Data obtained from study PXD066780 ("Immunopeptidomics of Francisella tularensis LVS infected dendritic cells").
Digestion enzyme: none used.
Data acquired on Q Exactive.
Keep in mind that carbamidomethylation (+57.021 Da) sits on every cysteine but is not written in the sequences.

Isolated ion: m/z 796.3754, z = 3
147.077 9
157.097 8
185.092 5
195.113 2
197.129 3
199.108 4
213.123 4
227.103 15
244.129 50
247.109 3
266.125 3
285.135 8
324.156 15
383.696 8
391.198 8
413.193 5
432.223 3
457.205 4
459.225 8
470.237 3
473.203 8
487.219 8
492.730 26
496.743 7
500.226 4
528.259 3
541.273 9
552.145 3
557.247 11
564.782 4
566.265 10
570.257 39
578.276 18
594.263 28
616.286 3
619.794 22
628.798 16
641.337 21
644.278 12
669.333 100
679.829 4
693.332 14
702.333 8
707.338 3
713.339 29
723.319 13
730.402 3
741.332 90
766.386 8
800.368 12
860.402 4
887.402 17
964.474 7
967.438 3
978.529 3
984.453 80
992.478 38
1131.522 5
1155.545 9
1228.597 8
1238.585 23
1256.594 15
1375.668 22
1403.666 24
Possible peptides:
#1 SPERAQPPEYTFPSGSGAHFPQ (prob. 98%)
Chemical formula: C107H151N29O34
Calculated monoisotopic mass: 2386.0978 Da
Error: +2.7 ppm
Species: Mus musculus
Observed mass: 2386.104 Da
Peak identities: 147.077 is y1 +Q | 244.129 is y2 +P | 391.198 is y3 +F | 528.259 is y4 +H | 800.368 is y8 | 887.402 is y9 +S | 984.453 is y10 +P | 492.730 is y10^2 | 1131.522 is y11 +F | 566.265 is y11^2 | 185.092 is b2 +SP | 470.237 is b4 +ER | 541.273 is b5 +A | 669.333 is b6 +Q | 766.386 is b7 +P | 383.696 is b7^2 | 432.223 is b8^2 +P | 992.478 is b9 +E | 496.743 is b9^2 | 1155.545 is b10 +Y | 578.276 is b10^2 | 1256.594 is b11 +T | 628.798 is b11^2 | 1403.666 is b12 +F | 702.333 is b12^2 | 227.103 is y2-NH3 | 1238.585 is b11-H2O | 619.794 is b11-H2O^2 | 693.332 is b12-H2O^2 | 157.097 is a2 | 641.337 is a6 | 1228.597 is a11 | 1375.668 is a12 | 195.113 is int(PP) | 266.125 is int(GAH) | 285.135 is int(HF) | 324.156 is int(PPE) | 413.193 is int(GAHF) | 457.205 is int(PSGSGA) | 487.219 is int(PPEY)